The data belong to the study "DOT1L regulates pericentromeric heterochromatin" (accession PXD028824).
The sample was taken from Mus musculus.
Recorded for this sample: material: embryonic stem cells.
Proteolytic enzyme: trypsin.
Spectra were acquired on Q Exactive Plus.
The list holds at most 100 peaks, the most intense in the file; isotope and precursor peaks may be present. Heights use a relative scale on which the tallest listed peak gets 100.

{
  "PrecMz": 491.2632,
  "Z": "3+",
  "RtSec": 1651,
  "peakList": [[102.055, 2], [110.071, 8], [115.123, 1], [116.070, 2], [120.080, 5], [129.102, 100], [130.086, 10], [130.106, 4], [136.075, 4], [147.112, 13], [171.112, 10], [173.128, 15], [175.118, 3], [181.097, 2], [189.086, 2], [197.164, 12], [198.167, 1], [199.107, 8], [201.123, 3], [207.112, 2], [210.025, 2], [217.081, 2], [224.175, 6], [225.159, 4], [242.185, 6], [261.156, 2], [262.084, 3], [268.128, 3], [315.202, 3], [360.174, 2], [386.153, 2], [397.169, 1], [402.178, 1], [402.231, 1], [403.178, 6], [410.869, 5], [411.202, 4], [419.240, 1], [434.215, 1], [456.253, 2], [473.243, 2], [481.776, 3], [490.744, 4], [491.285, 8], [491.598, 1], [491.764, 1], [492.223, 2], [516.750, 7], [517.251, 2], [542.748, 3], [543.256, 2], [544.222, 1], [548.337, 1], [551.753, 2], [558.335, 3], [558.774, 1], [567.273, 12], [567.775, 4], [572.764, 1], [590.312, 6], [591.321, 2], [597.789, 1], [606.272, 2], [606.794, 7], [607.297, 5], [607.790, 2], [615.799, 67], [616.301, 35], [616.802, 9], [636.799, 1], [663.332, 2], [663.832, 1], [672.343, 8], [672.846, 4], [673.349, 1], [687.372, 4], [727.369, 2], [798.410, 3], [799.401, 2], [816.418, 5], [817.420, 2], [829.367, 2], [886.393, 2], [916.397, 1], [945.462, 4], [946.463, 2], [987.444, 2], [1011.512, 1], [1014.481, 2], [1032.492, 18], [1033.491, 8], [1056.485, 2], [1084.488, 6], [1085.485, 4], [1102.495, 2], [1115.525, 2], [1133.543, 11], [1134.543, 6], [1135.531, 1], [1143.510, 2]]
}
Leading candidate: KLPTSEEERSPAK
ID confidence: 99%
Modifications: none; Molecular formula: C62H106N18O23; Monoisotopic mass: 1470.7678 Da; Precursor mass error: -0.0 ppm; Backbone bonds with an ion: 11 of 12; Observed mass: 1470.768 Da; Residues the ladder does not order: P11-A12
Peak annotations: immonium E = 102.055, y1-H2O = 129.102, y1-NH3 = 130.086, y1-H2O isotope = 130.106, y1 = 147.112, int. PT-CO = 171.112, int. PT-H2O = 181.097, int. TS = 189.086, int. PT = 199.107, y2-NH3 = 201.123, int. SE = 217.081, b2-H2O = 224.175, b2-NH3 = 225.159, b2 = 242.185, y3 = 315.202, y4 = 402.231, y11^3+ = 410.869, y11^3+ isotope = 411.202, y9^2+ = 516.750, y9^2+ isotope = 517.251, int. PTSEE = 544.222, y5 = 558.335, y10^2+ = 567.273, y10^2+ isotope = 567.775, y11-H2O^2+ = 606.794, y11-H2O^2+ isotope = 607.297, y11^2+ = 615.799, y11^2+ isotope = 616.301, y11^2+ 2nd isotope = 616.802, b12^2+ = 663.332, b12^2+ isotope = 663.832, y12^2+ = 672.343, y12^2+ isotope = 672.846, y12^2+ 2nd isotope = 673.349, y6 = 687.372, y7-H2O = 798.410, y7 = 816.418, y7 isotope = 817.420, y8 = 945.462, y8 isotope = 946.463, y9-H2O = 1014.481, y9 = 1032.492, y9 isotope = 1033.491, y10-H2O = 1115.525, y10 = 1133.543, y10 isotope = 1134.543